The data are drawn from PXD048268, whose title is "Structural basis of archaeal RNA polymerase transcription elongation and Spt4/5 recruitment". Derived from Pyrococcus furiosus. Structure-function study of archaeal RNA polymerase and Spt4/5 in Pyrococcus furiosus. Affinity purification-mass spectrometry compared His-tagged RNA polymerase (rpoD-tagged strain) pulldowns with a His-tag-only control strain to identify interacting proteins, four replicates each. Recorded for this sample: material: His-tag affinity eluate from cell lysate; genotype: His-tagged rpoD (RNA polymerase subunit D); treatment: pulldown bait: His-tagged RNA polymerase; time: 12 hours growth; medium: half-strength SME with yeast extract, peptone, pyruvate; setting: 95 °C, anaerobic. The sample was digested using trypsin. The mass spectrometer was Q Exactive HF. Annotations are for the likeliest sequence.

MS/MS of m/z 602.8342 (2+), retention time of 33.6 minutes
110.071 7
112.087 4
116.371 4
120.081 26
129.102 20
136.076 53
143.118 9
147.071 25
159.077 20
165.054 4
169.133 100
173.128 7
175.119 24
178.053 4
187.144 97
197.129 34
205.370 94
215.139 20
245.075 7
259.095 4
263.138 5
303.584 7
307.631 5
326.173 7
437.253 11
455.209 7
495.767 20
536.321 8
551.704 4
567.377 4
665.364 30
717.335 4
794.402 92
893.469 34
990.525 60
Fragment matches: {"175.119": "y1 +R", "437.253": "y3 +YV", "536.321": "y4 +V", "665.364": "y5 +E", "794.402": "y6 +E", "893.469": "y7 +V", "990.525": "y8 +P", "495.767": "y8++", "215.139": "b2 +TL", "197.129": "b2-H2O", "187.144": "a2", "259.095": "int EE", "263.138": "int VY", "326.173": "int PVE", "112.087": "imm. R-NH3", "136.076": "imm. Y"}
Best hit: TLPVEEVYVR (99%)
Mass error: +3.2 ppm
Explained intensity: 58%
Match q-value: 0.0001
Source protein: S-adenosylmethionine synthase (mat, Q8TZW1)
Protein positions: 332-341
Protein's organism: Pyrococcus furiosus
Measured neutral mass: 1203.654 Da
Stretches of unproven order: T1-L2, Y8-V9